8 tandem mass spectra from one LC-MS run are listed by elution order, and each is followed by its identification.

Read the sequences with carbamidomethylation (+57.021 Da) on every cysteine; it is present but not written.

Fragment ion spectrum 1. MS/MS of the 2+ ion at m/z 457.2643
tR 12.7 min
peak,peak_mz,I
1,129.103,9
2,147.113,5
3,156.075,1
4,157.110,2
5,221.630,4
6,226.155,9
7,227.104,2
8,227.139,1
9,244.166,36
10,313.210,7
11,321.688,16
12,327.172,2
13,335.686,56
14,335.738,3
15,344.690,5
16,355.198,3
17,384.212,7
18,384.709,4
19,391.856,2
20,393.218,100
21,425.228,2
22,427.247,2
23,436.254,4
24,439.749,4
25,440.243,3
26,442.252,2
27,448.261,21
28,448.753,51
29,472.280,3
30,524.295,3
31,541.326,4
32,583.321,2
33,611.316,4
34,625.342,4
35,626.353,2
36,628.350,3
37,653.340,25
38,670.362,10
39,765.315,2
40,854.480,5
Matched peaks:
147.113,y1 +K
244.166,y2 +P
472.280,y4 +VE
313.210,b2 +RR
442.252,b3 +E
541.326,b4 +V
670.362,b5 +E
335.686,b5 2+
384.212,b6 2+ +P
129.103,y1-H2O
226.155,y2-H2O
227.139,y2-NH3
355.198,y3-H2O
425.228,b3-NH3
524.295,b4-NH3
653.340,b5-NH3
327.172,b5-NH3 2+
448.261,precursor-H2O 2+
448.753,precursor-NH3 2+
227.104,internal-EP
First choice: RREVEPK, probability 0.99
Mods: none | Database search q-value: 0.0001 | Precursor neutral mass: 912.514 Da | Residues whose order the peaks leave open: none

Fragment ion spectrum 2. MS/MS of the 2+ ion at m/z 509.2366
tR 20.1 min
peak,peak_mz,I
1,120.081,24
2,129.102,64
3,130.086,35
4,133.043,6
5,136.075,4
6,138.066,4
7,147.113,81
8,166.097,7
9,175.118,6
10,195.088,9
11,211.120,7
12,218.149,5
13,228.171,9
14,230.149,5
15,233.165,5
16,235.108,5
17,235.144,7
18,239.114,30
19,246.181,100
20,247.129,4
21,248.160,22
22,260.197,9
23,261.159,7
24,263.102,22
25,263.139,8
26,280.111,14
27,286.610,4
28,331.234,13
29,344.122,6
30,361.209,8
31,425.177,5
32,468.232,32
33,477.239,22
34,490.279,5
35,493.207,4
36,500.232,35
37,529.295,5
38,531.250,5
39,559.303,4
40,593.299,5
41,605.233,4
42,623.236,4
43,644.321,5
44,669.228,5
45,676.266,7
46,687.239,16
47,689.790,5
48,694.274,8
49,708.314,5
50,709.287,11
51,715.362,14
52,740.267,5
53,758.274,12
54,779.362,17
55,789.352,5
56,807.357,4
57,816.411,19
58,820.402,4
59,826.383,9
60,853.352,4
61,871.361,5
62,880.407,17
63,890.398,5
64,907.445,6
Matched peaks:
147.113,y1 +K
260.197,y2 +L
331.234,y3 +A
593.299,y5 +M(ox)D
779.362,y7 +AD
880.407,y8 +T
239.114,b2 +HT
425.177,b4 +AD
286.610,b5 2+ +M(ox)
687.239,b6 +D
344.122,b6 2+
758.274,b7 +A
871.361,b8 +L
129.102,y1-H2O
130.086,y1-NH3
529.295,y5-CH4SO
644.321,y6-CH4SO
715.362,y7-CH4SO
816.411,y8-CH4SO
669.228,b6-H2O
694.274,b7-CH4SO
740.267,b7-H2O
807.357,b8-CH4SO
853.352,b8-H2O
211.120,a2
477.239,precursor-CH4SO 2+
500.232,precursor-H2O 2+
First choice: HTADM(ox)DALK, probability 0.99
Mods: oxidation on M5 | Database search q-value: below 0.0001 | Precursor neutral mass: 1016.459 Da | Residues whose order the peaks leave open: A3-D4

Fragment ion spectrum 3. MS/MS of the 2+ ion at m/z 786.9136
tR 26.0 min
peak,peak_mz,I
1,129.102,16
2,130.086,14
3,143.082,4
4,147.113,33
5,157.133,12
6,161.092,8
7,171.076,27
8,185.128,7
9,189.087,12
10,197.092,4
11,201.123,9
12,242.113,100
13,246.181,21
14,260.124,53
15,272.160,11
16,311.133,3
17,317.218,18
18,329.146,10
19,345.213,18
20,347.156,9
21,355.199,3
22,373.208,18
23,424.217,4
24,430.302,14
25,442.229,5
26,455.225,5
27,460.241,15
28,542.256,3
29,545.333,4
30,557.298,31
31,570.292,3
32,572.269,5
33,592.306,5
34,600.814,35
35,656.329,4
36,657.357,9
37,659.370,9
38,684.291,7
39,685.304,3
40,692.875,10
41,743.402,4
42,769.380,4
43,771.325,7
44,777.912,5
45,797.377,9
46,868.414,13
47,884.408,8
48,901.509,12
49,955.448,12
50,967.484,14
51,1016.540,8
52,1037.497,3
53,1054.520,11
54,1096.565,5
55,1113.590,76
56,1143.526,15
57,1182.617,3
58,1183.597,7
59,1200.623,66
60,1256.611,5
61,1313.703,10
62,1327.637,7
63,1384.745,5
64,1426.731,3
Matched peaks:
147.113,y1 +K
246.181,y2 +V
317.218,y3 +A
430.302,y4 +I
545.333,y5 +D
659.370,y6 +N
901.509,y8 +NK
1016.540,y9 +D
1113.590,y10 +P
1200.623,y11 +S
600.814,y11 2+
1313.703,y12 +I
657.357,y12 2+
1384.745,y13 +A
692.875,y13 2+
743.402,y14 2+ +T
189.087,b2 +ST
260.124,b3 +A
373.208,b4 +I
460.241,b5 +S
557.298,b6 +P
1143.526,b11
572.269,b11 2+
1256.611,b12 +I
1327.637,b13 +A
129.102,y1-H2O
130.086,y1-NH3
1096.565,y10-NH3
1182.617,y11-H2O
1183.597,y11-NH3
592.306,y11-NH3 2+
171.076,b2-H2O
242.113,b3-H2O
355.199,b4-H2O
442.229,b5-H2O
161.092,a2
345.213,a4
777.912,precursor-H2O 2+
157.133,internal-AI-CO
185.128,internal-AI
201.123,internal-IS
272.160,internal-AIS
455.225,internal-PDNK
684.291,internal-PDNKND
First choice: STAISPDNKNDIAVK, probability 0.99
Mods: none | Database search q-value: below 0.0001 | Precursor neutral mass: 1571.813 Da | Residues whose order the peaks leave open: N8-K9

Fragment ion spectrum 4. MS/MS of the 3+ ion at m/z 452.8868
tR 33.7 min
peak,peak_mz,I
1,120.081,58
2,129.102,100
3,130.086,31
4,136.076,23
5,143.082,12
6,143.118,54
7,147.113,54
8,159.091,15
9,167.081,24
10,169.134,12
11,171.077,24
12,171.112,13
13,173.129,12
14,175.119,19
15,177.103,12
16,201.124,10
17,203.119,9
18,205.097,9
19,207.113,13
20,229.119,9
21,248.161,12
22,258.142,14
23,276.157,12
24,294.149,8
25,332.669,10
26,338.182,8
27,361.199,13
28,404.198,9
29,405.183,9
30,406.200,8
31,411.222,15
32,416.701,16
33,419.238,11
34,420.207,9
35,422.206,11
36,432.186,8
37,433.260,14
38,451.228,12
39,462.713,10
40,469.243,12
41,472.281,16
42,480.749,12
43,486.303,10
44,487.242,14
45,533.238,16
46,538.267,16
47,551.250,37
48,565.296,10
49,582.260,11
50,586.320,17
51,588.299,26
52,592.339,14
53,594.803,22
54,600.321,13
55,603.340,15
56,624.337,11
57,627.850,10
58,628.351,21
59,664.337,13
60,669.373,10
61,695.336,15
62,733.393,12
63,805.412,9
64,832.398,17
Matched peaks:
147.113,y1 +K
248.161,y2 +T
411.222,y3 +Y
624.337,y5 +NV
433.260,y7 2+ +IK
129.102,y1-H2O
130.086,y1-NH3
136.076,immonium Y
First choice: NM(ox)DDIKNVYTK, probability 0.90
Mods: oxidation on M2 | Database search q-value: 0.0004 | Precursor neutral mass: 1355.639 Da | Residues whose order the peaks leave open: N1-D4, I5-K6, N7-V8

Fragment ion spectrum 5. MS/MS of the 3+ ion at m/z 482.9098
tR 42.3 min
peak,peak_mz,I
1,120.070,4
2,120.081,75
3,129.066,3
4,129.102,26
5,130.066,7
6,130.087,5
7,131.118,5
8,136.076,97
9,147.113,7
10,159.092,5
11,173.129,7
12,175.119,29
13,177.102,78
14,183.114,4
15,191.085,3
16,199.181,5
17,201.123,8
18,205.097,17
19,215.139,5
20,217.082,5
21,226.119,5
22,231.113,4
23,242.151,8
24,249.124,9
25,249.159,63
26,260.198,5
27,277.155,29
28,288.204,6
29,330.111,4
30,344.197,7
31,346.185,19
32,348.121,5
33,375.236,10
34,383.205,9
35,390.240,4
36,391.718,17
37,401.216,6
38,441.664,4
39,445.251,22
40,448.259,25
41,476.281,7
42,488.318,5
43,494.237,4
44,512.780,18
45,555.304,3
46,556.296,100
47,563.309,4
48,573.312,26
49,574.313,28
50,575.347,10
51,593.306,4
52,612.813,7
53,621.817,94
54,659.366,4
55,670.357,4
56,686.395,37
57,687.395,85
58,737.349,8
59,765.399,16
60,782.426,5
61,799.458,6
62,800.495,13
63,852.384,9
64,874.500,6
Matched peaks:
175.119,y1 +R
401.216,y3 +PE
782.426,y6 +PQR
391.718,y6 2+
448.259,y7 2+ +L
512.780,y8 2+ +E
556.296,y9 2+ +S
621.817,y10 2+ +M
205.097,b2 +GF
383.205,y3-H2O
765.399,y6-NH3
612.813,y10-H2O 2+
177.102,a2
217.082,internal-SE
226.119,internal-PQ
330.111,internal-MSE-H2O
348.121,internal-MSE
120.081,immonium F
First choice: GFMSELPQRPER, probability 0.99
Mods: none | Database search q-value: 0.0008 | Precursor neutral mass: 1445.708 Da | Residues whose order the peaks leave open: G1-F2, P7-R9, P10-E11
Looks chimeric with: YLLQVGNR/2 at m/z 481.77, with b2 277.155, y3 346.185, b3 390.240, y4 445.251, y5 573.312, y6 686.395

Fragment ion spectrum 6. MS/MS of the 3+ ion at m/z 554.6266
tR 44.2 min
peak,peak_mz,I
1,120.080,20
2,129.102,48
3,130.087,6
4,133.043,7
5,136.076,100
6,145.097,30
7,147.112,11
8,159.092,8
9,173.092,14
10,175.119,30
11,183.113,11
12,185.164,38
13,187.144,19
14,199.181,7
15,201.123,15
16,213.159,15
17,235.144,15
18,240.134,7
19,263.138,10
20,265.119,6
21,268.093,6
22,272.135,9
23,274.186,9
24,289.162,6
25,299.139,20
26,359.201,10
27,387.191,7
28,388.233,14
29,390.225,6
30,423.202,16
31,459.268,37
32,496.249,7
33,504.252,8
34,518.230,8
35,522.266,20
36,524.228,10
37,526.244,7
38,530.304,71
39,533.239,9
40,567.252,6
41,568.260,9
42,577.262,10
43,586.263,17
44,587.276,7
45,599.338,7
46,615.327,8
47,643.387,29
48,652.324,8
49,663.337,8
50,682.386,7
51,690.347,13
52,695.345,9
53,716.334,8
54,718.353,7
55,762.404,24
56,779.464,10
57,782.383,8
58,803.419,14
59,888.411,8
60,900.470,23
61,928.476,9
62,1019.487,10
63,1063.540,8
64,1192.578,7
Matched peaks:
175.119,y1 +R
289.162,y2 +N
388.233,y3 +V
459.268,y4 +A
530.304,y5 +A
643.387,y6 +L
803.419,y7 +C
900.470,y8 +P
1063.540,y9 +Y
1192.578,y10 +E
213.159,b2 +VL
599.338,b5 +EKE
762.404,b6 +Y
1019.487,b8 +PC
272.135,y2-NH3
652.324,y11-NH3 2+
185.164,a2
133.043,immonium C(cam)
136.076,immonium Y
First choice: VLEKEYPCLAAVNR, probability 0.99
Mods: only the fixed ones | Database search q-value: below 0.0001 | Precursor neutral mass: 1660.858 Da | Residues whose order the peaks leave open: V1-L2, E3-K4

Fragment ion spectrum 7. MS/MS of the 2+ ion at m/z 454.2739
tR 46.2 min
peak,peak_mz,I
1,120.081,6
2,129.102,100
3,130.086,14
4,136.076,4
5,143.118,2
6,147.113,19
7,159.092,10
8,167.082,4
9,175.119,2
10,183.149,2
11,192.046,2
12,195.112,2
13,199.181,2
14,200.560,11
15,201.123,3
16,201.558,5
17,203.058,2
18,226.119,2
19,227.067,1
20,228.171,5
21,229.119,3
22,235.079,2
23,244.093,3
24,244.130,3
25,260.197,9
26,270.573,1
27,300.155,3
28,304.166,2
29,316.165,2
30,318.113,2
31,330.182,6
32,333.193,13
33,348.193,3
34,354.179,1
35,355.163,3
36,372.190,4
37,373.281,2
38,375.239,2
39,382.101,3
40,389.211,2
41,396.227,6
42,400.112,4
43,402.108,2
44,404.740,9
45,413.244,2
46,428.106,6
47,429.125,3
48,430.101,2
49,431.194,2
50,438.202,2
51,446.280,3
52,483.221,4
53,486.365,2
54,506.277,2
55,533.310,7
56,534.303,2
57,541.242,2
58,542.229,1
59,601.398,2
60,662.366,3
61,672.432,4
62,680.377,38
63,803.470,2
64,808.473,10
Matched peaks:
147.113,y1 +K
333.193,y2 +W
446.280,y3 +L
533.310,y4 +S
680.377,y5 +F
808.473,y6 +K
404.740,y6 2+
228.171,b2 +VK
375.239,b3 +F
129.102,y1-H2O
130.086,y1-NH3
316.165,y2-NH3
662.366,y5-H2O
396.227,y6-NH3 2+
330.182,internal-FSL-H2O
348.193,internal-FSL
120.081,immonium F
159.092,immonium W
First choice: VKFSLWK, probability 0.99
Mods: none | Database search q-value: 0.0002 | Precursor neutral mass: 906.533 Da | Residues whose order the peaks leave open: none

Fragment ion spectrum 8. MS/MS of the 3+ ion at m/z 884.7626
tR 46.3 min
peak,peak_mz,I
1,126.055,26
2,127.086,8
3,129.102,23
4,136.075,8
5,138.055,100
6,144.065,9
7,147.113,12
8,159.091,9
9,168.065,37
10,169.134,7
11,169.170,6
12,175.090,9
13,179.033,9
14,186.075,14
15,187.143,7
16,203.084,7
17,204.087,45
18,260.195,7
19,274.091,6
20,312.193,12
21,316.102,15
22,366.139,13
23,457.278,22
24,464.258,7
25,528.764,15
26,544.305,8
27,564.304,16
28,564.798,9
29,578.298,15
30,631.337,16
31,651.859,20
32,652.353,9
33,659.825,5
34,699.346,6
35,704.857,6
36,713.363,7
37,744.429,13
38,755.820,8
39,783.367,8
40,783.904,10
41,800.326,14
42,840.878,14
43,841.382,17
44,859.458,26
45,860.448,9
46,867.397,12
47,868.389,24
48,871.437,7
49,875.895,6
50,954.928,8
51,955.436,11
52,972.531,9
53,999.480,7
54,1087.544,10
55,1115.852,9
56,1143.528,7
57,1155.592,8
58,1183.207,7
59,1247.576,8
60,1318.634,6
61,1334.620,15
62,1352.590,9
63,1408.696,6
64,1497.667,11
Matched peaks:
147.113,y1 +K
457.278,y4 +PNV
544.305,y5 +S
631.337,y6 +S
744.429,y7 +L
859.458,y8 +D
972.531,y9 +I
1087.544,y10 +D
1247.576,y11 +C
1334.620,y12 +S
1497.667,y13 +Y
1143.528,y20 2+
871.437,b8
528.764,b10 2+ +QG
1155.592,b11 +V
578.298,b11 2+
1318.634,b12 +Y
659.825,b12 2+
783.367,b14 2+ +SC
840.878,b15 2+ +D
954.928,b17 2+ +ID
129.102,y1-H2O
136.075,immonium Y
841.382,b15 2+ iso1
955.436,b17 2+ iso1
First choice: LGPVTHEHQGVYSCDIDLSSPNVK, probability 0.99
Mods: only the fixed ones | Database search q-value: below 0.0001 | Precursor neutral mass: 2651.266 Da | Residues whose order the peaks leave open: L1-V4, T5-H8, Q9-G10, P21-V23

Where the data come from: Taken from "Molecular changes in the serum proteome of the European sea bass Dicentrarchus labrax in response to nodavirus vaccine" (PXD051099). Species sampled: Dicentrarchus labrax. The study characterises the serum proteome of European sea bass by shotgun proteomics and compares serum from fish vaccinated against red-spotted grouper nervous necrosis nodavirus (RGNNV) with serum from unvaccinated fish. Recorded for this sample: material: blood serum. Cleaved with trypsin. Measurements were performed with Orbitrap Exploris 480 as the instrument.